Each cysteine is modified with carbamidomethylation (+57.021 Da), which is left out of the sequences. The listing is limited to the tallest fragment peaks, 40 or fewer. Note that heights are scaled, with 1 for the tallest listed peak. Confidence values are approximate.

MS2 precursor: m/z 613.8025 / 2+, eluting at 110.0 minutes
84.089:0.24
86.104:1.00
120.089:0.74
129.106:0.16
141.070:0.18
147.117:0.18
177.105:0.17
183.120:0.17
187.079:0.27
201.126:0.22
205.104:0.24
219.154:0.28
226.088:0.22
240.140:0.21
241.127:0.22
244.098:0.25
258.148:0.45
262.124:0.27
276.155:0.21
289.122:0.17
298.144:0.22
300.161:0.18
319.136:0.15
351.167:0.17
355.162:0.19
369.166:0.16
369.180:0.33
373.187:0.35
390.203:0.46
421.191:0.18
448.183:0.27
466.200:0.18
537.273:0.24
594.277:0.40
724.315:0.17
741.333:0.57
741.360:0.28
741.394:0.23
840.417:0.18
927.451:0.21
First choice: ADLSVFGFNEK - secure
Modifications: none
Theoretical neutral mass: 1225.5979 Da
Mass error: -6.1 ppm
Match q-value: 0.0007
Source protein: Adenosine deaminase (HP_0267, O25046)
Identified fragments:
m/z 129.106: y1-H2O
m/z 147.117: y1
m/z 258.148: y2-H2O
m/z 276.155: y2
m/z 300.161: b3
m/z 319.136: internal-GFN
m/z 369.180: b4-H2O
m/z 390.203: y3
m/z 448.183: internal-GFNE
m/z 537.273: y4
m/z 594.277: y5
m/z 724.315: y6-NH3
m/z 741.360: y6
m/z 840.417: y7
m/z 927.451: y8

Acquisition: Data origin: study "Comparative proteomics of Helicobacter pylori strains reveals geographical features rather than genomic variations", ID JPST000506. The peptides come from proteins digested with trypsin.